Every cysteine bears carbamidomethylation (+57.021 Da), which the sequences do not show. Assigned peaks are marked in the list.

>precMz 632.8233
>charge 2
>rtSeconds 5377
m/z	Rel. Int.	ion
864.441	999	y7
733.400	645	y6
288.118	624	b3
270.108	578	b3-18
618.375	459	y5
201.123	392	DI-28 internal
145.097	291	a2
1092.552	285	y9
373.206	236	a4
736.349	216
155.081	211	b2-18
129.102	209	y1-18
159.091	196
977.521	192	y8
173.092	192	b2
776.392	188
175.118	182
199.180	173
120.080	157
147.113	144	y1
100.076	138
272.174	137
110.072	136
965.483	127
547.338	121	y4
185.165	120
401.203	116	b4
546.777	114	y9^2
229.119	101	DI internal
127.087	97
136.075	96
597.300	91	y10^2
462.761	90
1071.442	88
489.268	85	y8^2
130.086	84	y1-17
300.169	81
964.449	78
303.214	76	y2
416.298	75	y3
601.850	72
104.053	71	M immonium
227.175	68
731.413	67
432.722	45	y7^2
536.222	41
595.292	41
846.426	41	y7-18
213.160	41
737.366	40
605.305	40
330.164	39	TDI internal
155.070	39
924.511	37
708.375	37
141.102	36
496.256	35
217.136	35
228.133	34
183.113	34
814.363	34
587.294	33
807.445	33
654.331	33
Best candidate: ATDIMDAMLRK
Assignment confidence: 0.99
Molecular formula: C52H93N15O17S2
Calculated monoisotopic mass: 1263.6315 Da
Mass error: +0.4 ppm
Matched intensity: 68%
Protein match: A-kinase anchor protein 3 (AKAP3, O75969)
Species: Homo sapiens
Observed mass: 1263.632 Da

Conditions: The biological source of the sample is Homo sapiens. Experimental condition: material: ejaculated spermatozoa. For digestion, trypsin was used. Acquired with HCD fragmentation.